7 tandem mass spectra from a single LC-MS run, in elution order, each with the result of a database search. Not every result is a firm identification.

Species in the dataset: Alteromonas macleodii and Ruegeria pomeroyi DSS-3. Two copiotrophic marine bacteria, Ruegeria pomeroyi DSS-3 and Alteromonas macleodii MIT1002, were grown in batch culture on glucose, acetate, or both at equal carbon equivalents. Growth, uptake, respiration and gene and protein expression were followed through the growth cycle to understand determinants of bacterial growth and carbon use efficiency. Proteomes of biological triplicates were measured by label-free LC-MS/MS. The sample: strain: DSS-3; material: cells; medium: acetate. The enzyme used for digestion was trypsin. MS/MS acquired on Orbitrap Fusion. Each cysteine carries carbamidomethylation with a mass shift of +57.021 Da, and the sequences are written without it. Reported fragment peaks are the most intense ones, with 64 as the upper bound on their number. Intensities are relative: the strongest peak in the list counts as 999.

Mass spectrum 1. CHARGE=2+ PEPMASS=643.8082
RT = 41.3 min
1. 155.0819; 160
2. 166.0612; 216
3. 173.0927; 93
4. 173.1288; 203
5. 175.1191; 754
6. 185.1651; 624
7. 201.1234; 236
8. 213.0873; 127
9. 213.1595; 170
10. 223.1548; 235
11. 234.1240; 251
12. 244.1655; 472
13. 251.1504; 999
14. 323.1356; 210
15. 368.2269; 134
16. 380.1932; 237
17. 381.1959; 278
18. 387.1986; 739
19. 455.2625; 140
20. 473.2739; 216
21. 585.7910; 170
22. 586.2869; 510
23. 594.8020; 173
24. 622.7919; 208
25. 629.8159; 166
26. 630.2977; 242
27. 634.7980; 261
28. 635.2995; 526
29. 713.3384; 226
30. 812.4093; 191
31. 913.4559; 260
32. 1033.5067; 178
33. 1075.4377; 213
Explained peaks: no ion series assigned
Call: unknown
Measured neutral mass: 1285.602 Da

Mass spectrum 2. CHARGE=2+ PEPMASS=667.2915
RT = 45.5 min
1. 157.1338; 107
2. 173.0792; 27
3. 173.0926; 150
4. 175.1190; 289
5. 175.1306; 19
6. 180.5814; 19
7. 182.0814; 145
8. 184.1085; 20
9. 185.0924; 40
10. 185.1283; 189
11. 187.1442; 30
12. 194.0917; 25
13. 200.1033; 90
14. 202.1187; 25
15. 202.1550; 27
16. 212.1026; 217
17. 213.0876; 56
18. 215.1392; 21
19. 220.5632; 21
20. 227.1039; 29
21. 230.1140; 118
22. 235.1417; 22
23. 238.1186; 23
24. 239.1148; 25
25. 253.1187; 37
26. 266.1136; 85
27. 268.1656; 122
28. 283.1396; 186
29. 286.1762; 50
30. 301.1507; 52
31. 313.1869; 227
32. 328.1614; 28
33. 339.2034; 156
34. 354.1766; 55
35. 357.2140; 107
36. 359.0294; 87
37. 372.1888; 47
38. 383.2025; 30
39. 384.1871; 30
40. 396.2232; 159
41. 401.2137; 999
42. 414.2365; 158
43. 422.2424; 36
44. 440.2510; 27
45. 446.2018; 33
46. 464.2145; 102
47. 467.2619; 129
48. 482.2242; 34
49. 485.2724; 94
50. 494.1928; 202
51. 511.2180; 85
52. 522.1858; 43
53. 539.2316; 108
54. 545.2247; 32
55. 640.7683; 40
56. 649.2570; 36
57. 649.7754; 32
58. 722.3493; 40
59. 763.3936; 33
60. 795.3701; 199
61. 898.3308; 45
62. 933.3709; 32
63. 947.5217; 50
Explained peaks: no ion series assigned
Call: unknown
Measured neutral mass: 1332.568 Da

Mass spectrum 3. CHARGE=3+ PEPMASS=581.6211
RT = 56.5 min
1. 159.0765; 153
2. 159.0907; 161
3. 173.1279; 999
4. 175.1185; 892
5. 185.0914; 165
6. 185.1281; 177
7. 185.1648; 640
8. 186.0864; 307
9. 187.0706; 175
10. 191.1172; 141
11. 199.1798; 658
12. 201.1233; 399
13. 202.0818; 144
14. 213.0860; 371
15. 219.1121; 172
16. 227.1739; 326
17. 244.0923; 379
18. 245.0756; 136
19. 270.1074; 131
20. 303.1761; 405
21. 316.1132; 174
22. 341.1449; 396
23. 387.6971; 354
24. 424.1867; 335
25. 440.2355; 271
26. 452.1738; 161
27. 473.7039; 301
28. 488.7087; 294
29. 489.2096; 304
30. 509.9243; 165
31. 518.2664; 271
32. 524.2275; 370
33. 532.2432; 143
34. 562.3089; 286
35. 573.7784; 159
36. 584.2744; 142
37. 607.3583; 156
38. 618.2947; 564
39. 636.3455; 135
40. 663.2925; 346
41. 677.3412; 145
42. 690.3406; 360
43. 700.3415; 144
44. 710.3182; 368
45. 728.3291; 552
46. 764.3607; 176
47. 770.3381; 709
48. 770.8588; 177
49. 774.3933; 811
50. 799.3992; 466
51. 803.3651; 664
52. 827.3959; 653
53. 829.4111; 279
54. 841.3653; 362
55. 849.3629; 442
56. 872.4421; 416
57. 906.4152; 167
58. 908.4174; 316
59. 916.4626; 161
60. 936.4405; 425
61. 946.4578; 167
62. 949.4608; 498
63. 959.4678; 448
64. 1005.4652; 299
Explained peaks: no ion series assigned
Call: no confident match
Measured neutral mass: 1741.841 Da

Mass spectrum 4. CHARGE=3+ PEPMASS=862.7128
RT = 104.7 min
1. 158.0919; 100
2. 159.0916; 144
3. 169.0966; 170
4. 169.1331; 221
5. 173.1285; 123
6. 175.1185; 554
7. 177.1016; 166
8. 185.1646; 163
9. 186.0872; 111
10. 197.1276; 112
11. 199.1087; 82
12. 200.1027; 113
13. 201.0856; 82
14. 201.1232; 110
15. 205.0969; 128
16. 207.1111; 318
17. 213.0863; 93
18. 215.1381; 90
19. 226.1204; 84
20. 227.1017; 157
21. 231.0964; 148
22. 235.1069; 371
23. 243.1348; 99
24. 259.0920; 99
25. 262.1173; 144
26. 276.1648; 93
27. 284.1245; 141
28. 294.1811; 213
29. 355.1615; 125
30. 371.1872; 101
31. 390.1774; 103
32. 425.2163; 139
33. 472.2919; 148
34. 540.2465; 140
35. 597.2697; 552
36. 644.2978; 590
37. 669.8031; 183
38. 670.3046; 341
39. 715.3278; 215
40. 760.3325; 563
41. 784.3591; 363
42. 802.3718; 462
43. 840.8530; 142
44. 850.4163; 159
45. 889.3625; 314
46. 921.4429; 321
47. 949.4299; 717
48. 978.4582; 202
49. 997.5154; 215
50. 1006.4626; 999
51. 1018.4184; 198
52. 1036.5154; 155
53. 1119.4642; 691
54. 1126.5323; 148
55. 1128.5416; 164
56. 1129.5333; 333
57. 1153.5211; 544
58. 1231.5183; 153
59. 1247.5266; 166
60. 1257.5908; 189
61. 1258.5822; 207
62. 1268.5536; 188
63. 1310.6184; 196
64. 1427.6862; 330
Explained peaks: no ion series assigned
Call: none found
Measured neutral mass: 2585.117 Da

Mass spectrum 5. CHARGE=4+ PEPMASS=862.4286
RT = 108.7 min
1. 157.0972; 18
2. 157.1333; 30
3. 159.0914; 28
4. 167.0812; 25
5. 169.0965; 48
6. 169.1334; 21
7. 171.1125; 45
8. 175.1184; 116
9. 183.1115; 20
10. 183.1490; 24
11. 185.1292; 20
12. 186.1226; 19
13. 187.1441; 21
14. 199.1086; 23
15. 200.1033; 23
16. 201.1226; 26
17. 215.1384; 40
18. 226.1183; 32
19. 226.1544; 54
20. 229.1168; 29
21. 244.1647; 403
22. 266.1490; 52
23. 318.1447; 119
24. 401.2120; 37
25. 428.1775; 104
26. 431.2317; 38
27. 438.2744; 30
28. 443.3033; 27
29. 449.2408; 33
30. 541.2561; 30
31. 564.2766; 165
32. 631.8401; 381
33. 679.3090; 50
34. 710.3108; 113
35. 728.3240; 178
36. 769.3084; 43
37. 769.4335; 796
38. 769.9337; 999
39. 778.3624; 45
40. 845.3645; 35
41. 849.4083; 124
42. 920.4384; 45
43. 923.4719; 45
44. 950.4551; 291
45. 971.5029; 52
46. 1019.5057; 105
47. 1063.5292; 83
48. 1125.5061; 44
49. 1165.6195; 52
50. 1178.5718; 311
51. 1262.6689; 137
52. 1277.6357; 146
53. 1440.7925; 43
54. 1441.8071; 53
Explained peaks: no ion series assigned
Call: not identified
Measured neutral mass: 3445.685 Da

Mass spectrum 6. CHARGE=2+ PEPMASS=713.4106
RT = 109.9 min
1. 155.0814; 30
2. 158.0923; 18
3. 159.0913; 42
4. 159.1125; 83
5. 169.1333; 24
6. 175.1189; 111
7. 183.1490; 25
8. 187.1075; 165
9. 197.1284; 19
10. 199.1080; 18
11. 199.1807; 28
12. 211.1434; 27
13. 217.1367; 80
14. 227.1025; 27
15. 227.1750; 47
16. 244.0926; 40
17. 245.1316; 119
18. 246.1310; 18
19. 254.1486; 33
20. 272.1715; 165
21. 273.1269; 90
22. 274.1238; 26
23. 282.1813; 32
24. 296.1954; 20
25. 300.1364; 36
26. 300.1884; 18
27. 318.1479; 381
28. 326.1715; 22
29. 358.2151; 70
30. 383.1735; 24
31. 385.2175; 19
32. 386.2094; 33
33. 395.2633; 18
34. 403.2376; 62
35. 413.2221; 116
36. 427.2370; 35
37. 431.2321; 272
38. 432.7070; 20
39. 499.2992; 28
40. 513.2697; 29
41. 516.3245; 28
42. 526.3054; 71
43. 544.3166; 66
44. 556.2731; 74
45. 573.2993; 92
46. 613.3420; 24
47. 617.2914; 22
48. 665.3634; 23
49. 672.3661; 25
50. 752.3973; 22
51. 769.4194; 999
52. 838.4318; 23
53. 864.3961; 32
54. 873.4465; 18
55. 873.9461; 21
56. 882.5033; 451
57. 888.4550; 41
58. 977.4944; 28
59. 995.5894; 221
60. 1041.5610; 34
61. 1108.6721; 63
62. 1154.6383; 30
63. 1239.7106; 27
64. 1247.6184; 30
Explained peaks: [(175.1189, "y1+"), (573.2993, "y5+"), (672.3661, "y6+"), (769.4194, "y7+"), (385.2175, "y7++"), (882.5033, "y8+"), (995.5894, "y9+"), (1108.6721, "y10+"), (1239.7106, "y11+"), (187.1075, "b2+"), (318.1479, "b3+"), (431.2321, "b4+"), (544.3166, "b5+"), (158.0923, "y1-NH3+"), (556.2731, "y5-NH3+"), (752.3973, "y7-NH3+"), (300.1364, "b3-H2O+"), (413.2221, "b4-H2O+"), (526.3054, "b5-H2O+"), (159.1125, "a2+"), (403.2376, "a4+"), (516.3245, "a5+"), (169.1333, "int. PV-CO"), (183.1490, "int. LP-CO"), (197.1284, "int. PV"), (199.1807, "int. LI-CO"), (211.1434, "int. LP"), (217.1367, "int. ML-CO"), (227.1750, "int. LI"), (245.1316, "int. ML"), (358.2151, "int. MLI")]
Call: SVMLILPVPATER (confidence 90%)
Calculated mass: 1424.8061 Da
Precursor mass error: +0.4 ppm
Matched intensity: 78%
Measured neutral mass: 1424.807 Da

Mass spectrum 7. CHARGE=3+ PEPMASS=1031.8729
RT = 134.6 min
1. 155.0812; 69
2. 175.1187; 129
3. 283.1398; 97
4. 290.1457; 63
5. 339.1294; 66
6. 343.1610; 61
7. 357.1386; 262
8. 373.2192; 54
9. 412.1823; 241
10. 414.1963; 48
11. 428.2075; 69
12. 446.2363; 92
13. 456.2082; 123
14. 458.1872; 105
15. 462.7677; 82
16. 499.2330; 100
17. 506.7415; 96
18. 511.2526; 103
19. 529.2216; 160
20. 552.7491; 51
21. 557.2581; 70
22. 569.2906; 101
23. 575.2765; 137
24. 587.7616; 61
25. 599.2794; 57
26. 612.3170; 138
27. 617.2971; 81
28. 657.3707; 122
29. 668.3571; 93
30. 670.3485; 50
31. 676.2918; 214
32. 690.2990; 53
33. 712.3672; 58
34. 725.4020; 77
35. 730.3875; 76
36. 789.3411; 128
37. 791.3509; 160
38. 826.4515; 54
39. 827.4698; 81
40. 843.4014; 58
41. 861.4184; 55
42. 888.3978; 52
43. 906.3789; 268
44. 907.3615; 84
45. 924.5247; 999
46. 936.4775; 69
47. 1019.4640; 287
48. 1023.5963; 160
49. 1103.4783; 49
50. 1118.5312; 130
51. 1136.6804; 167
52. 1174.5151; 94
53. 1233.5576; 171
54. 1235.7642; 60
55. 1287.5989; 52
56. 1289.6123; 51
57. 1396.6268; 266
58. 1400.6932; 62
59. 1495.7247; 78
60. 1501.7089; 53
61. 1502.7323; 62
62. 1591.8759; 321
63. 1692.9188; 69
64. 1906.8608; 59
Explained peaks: no ion series assigned
Call: not identified
Measured neutral mass: 3092.597 Da
Seems to contain ions of: DPSSAAFPVCAALITPGSDVLVPGIGLNPTR, charge 3, m/z 1031.54; its peaks: y1+ 175.1187, y3+ 373.2192, b5+ 458.1872, b6+ 529.2216, y6+ 657.3707, b7+ 676.2918, y8+ 827.4698, y9+ 924.5247, y10+ 1023.5963, b11+ 1103.4783, y11+ 1136.6804, b12+ 1174.5151, b13+ 1287.5989, b14+ 1400.6932, y16+ 1591.8759, y17+ 1692.9188